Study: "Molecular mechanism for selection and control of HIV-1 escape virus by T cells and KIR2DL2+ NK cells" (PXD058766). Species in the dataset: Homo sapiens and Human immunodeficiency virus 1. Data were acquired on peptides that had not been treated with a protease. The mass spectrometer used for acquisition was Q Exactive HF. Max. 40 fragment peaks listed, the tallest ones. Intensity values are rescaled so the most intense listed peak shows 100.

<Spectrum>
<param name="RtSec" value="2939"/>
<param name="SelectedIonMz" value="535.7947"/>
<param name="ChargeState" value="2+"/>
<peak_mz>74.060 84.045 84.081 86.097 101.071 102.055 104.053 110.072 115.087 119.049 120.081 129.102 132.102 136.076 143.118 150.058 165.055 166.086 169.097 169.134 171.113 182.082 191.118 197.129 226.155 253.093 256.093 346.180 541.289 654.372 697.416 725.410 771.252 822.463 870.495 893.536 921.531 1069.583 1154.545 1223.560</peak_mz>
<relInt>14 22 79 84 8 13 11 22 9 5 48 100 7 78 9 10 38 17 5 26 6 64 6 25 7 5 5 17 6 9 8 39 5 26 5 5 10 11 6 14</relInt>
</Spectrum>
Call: KQFHLAPVM
P(correct): 99%
Calculated mass: 1069.5743 Da
Share of listed intensity explained: 46%
Protein match: Glycylpeptide N-tetradecanoyltransferase 2 (NMT2, O60551)
Position in protein: 360-368
Neutral mass: 1069.575 Da
Order not shown by the fragments: K1-H4
Identified fragments: 150.06 (y1); 346.18 (y3); 541.29 (b4); 654.37 (b5); 725.41 (b6); 822.46 (b7); 921.53 (b8); 697.42 (a6); 893.54 (a8); 84.05 (Imm-Q-NH3); 84.08 (Imm-K-NH3); 86.10 (Imm-L/I); 101.07 (Imm-Q); 104.05 (Imm-M); 110.07 (Imm-H); 120.08 (Imm-F)